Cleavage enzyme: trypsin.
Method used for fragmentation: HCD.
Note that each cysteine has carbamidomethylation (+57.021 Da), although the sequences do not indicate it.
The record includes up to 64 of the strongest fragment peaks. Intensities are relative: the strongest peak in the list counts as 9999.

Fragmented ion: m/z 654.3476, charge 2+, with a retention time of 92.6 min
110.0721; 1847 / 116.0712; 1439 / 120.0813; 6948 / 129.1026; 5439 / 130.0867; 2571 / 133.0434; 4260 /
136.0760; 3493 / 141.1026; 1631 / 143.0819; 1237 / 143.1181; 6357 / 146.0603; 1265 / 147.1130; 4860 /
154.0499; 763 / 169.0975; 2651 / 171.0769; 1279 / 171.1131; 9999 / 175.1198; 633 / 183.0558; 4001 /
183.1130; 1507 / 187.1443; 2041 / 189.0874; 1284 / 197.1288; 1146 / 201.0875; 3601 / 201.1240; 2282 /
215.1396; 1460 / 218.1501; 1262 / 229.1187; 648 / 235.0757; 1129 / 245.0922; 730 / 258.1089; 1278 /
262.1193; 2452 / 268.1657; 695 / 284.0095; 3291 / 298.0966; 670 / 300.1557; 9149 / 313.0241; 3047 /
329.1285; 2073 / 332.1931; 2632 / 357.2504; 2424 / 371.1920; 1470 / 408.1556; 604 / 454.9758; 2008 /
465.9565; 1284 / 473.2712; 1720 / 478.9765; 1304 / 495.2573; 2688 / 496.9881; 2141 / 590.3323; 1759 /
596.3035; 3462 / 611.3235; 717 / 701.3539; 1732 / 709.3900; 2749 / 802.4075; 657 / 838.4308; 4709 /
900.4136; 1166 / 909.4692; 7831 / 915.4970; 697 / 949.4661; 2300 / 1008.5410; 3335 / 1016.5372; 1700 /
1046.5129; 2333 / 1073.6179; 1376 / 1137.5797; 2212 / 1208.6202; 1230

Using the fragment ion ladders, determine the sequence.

The precursor sits at m/z 654.3476 with charge 2+, so the neutral mass is 1306.681 Da.

From a start of water plus a proton (19.018), the y ions read from the C-terminal end:
y1 147.1130: +128.0952 = K
y3 332.1931: +185.0801 = a gap that fits A + N, or G + Q (order open)
y4 495.2573: +163.0642 = Y
y5 596.3035: +101.0462 = T
y6 709.3900: +113.0865 = L/I
y7 838.4308: +129.0408 = E
y8 909.4692: +71.0384 = A
y9 1008.5410: +99.0718 = V
y10 1137.5797: +129.0387 = maybe E
y11 1208.6202: +71.0405 = A
Gap between the last y ion and the whole peptide (MH+): 99.07 = V

Stepping through the b ions from the N-terminus, beginning from a proton (1.007):
b2 171.1131: +170.1058 = a gap that fits A + V, or G + L/I (order open)
b3 300.1557: +129.0426 = maybe E

Partial sequence: VA<129.0426>VAELTY<185.0801>K. L = Leu or Ile.

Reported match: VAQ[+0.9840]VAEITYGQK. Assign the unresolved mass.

Gap 129.0426 -> Q[+0.9840] (129.043)
Gap 185.0801 -> GQ (185.080)
Whole peptide: calculated 1306.677 Da, measured 1306.681.

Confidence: 99%
Fragment matches: 171.1131 (b2); 300.1557 (b3); 909.4692 (y8); 143.1181 (a2); 129.1026 (y1-H2O); 147.1130 (y1); 838.4308 (y7); 201.0875 (internal-AQ[+0.9840]); 136.0760 (imm. Y); 596.3035 (y5); 1008.5410 (y9); 709.3900 (y6); 495.2573 (y4); 332.1931 (y3); 130.0867 (y1-NH3); 201.1240 (internal-Q[+0.9840]V-CO); 1137.5797 (y10); 187.1443 (internal-IT-CO); 371.1920 (internal-AQ[+0.9840]VA); 215.1396 (internal-IT); 1208.6202 (y11); 197.1288 (internal-IT-H2O); 229.1187 (internal-Q[+0.9840]V)